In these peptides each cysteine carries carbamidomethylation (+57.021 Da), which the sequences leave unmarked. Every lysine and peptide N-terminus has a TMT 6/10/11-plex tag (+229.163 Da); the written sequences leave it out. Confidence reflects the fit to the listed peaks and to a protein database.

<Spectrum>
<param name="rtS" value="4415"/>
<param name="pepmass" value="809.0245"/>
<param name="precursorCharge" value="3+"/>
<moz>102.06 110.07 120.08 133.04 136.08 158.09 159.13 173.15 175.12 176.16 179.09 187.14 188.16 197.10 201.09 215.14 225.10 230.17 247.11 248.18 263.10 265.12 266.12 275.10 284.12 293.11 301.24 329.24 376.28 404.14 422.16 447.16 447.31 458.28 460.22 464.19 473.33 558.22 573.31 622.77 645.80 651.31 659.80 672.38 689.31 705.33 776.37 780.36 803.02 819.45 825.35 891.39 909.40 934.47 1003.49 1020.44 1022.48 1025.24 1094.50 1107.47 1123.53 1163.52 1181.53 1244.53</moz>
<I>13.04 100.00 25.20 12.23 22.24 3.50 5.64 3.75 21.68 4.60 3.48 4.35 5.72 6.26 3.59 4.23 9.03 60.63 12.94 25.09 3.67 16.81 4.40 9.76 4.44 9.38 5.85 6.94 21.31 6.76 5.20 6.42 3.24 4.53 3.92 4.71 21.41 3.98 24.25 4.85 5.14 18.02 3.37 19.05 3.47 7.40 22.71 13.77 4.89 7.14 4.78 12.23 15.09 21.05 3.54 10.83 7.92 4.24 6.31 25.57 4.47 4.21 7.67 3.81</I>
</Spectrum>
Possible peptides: {"VEDVFDCSHSEDAGAICER": "99%"}
Chemical formula: C96[13C]4H154N27[15N]O38S2; Calculated monoisotopic mass: 2424.0525 Da; Error: -0.3 ppm; Explained intensity: 63%; Bond coverage: 15 of 18; Protein's organism: Bos taurus
What each peak is: 102.06 = imm E, 110.07 = imm H, 120.08 = imm F, 133.04 = imm C(cam), 158.09 = y1-17, 175.12 = y1, 197.10 = int SH-28, 225.10 = int SH, 230.17 = whole tag, 263.10 = int FD, 301.24 = a1, 329.24 = b1, 447.16 = y3-17, 458.28 = b2, 464.19 = y3, 573.31 = b3, 622.77 = y11^2, 659.80 = b9^2, 672.38 = b4, 705.33 = y6, 776.37 = y7, 803.02 = p-18^3, 819.45 = b5, 825.35 = b12^2, 891.39 = y8, 934.47 = b6, 1020.44 = y9, 1094.50 = b7, 1107.47 = y10, 1163.52 = b8-18, 1181.53 = b8, 1244.53 = y11

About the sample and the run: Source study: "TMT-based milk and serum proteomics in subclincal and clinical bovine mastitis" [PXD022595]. Sample: Bos taurus. BCA protein assay; 35 µg protein reduced (DTT), alkylated (IAA), acetone-precipitated, trypsin-digested; TMT sixplex labelling with pooled internal standard; DDA LC-MS/MS on Q Exactive. The sample: material: serum. The enzyme used for digestion was trypsin. Acquisition instrument: Q Exactive.